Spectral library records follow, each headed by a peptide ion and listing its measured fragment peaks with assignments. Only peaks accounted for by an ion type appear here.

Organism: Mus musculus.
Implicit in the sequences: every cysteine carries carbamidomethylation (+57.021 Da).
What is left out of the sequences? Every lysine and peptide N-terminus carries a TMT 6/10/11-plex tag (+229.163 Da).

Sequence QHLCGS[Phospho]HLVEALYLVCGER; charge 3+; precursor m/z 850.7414
-----
110.072 = 10000 = Imm-H,
133.044 = 2038 = Imm-C(cam),
136.076 = 5588 = Imm-Y,
175.120 = 862 = y1,
201.124 = 1119 = int VE-CO,
229.119 = 847 = int VE,
230.171 = 7618 = tag ion,
249.161 = 941 = int LY-CO,
277.155 = 1274 = int LY,
330.234 = 1230 = a1,
358.229 = 2876 = b1,
413.216 = 1146 = b5^2,
447.727 = 1304 = b6-H3PO4^2,
467.294 = 1053 = a2,
495.289 = 3359 = b2,
516.257 = 3013 = b7-H3PO4^2,
608.373 = 2658 = b3,
620.283 = 1228 = y5,
733.367 = 1145 = y6,
768.405 = 1234 = b4,
825.425 = 2183 = b5,
894.448 = 3678 = b6-H3PO4,
896.432 = 2297 = y7,
1009.515 = 1529 = y8,
1080.554 = 2541 = y9,
1209.597 = 2775 = y10,
1308.665 = 2572 = y11,
1421.752 = 1246 = y12
-----
Certainty: probable, 90%